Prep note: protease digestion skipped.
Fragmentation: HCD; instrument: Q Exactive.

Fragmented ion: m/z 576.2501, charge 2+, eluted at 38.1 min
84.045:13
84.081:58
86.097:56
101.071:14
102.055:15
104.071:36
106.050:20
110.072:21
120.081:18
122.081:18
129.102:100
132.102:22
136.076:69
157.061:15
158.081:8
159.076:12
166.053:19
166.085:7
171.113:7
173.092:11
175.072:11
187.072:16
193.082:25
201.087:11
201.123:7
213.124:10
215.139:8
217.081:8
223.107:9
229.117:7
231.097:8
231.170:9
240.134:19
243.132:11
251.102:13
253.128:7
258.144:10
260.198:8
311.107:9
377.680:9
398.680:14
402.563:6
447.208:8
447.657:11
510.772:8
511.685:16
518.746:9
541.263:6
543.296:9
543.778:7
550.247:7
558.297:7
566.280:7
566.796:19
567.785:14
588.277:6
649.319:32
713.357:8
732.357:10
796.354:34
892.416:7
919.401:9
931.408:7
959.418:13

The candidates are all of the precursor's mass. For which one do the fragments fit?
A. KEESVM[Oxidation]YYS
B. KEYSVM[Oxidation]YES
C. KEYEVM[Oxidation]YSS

C, KEYEVM[Oxidation]YSS. Matched b and y ions: 2 for A, 3 for B and 8 for C.

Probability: 0.99
Fragment annotation: imm E-H2O 84.045; imm K-NH3 84.081; imm E 102.055; y1 106.050; imm Y 136.076; y2-H2O 175.072; y2 193.082; b2-H2O 240.134; b2 258.144; b6++ 398.680; b4 550.247; b5 649.319; b6-CH4SO 732.357; b6 796.354; b7 959.418